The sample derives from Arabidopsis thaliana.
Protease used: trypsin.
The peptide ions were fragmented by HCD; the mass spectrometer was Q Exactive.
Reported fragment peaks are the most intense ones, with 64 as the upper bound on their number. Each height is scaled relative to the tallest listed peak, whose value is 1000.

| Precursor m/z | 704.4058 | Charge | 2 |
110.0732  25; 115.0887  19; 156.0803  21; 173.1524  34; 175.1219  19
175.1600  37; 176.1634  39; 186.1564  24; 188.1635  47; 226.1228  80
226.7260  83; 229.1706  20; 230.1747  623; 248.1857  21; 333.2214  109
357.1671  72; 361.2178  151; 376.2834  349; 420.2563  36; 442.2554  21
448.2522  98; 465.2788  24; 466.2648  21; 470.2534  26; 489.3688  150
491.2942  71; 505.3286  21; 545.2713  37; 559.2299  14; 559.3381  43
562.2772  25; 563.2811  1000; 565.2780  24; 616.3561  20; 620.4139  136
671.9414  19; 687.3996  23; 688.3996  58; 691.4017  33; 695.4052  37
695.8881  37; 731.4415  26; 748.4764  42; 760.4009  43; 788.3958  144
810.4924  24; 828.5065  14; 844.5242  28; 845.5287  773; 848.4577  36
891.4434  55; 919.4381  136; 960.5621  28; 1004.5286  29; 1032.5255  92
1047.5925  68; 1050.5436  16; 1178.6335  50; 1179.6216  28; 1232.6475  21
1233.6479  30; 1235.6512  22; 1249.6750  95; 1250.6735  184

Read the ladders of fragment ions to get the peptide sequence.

The neutral mass is 1406.797 Da for the 2+ precursor at m/z 704.4058.

y-ion ladder, read starting at the C-terminus, from H2O plus a proton (19.018):
y1 376.2834: +357.2656 = K(+229.16)
y2 489.3688: +113.0854 = L/I
y3 620.4139: +131.0451 = M
y4 748.4764: +128.0625 = Q
y5 845.5287: +97.0523 = P
y6 960.5621: +115.0334 = D
y7 1047.5925: +87.0304 = S
What is left from the last y ion to MH+: 360.21 = M with the terminal +229.16

The b ions, taken from the N-terminus, build up from a proton (1.007):
b1 361.2178: +360.2105 = M with the terminal +229.16
b2 448.2522: +87.0344 = S
b3 563.2811: +115.0289 = D
b5 788.3958: +225.1147 = a mass that would fit P + Q
b6 919.4381: +131.0423 = M
b7 1032.5255: +113.0874 = L/I
Last b -> MH+ - H2O (whole peptide): 357.27 = K(+229.16)

Peptide: [TMT6plex]-MSDPQMIK[TMT6plex] | calculated mass: 1406.767 Da. Note that the steps do not separate L from I.

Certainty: 99%
Assigned peaks: 563.2811 b3, 845.5287 y5, 230.1747 cleaved tag, 376.2834 y1, 361.2178 b1, 489.3688 y2, 788.3958 b5, 919.4381 b6, 620.4139 y3, 333.2214 a1, 448.2522 b2, 1032.5255 b7, 226.1228 int. PQ, 357.1671 int. PQM, 1047.5925 y7, 891.4434 a6, 760.4009 a5, 748.4764 y4, 695.8881 precursor-NH3++, 695.4052 precursor-H2O++, 545.2713 b3-H2O, 420.2563 a2, 1004.5286 a7, 960.5621 y6, 470.2534 int. PQMI, 731.4415 y4-NH3, 828.5065 y5-NH3